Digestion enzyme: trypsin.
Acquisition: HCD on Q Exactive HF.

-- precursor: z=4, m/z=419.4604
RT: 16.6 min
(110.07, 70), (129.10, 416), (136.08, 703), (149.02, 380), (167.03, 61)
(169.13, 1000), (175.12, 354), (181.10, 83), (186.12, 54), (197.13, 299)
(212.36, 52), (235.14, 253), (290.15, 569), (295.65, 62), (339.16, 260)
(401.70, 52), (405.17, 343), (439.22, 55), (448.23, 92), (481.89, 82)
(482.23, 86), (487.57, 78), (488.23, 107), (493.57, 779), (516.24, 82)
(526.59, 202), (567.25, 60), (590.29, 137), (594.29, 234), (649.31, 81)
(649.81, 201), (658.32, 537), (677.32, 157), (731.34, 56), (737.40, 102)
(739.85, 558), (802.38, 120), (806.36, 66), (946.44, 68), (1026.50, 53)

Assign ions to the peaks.
175.12 -> y(1), 290.15 -> y(2), 405.17 -> y(3), 590.29 -> y(5), 295.65 -> y(5)^2+, 677.32 -> y(6), 339.16 -> y(6)^2+, 806.36 -> y(7), 516.24 -> y(9)^2+, 594.29 -> y(10)^2+, 658.32 -> y(11)^2+, 439.22 -> y(11)^3+, 739.85 -> y(12)^2+, 493.57 -> y(12)^3+, 526.59 -> y(13)^3+, 197.13 -> b(2), 649.31 -> y(11)-H2O^2+, 649.81 -> y(11)-NH3^2+, 731.34 -> y(12)-NH3^2+, 169.13 -> a(2), 186.12 -> int. GK, 448.23 -> int. YQR, 136.08 -> imm(Y)

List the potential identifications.
PVYQRPQESGKDDR (prob. 99%)

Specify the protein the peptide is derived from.
Rho GTPase-activating protein 6 (Arhgap6, O54834), residues 870 to 883.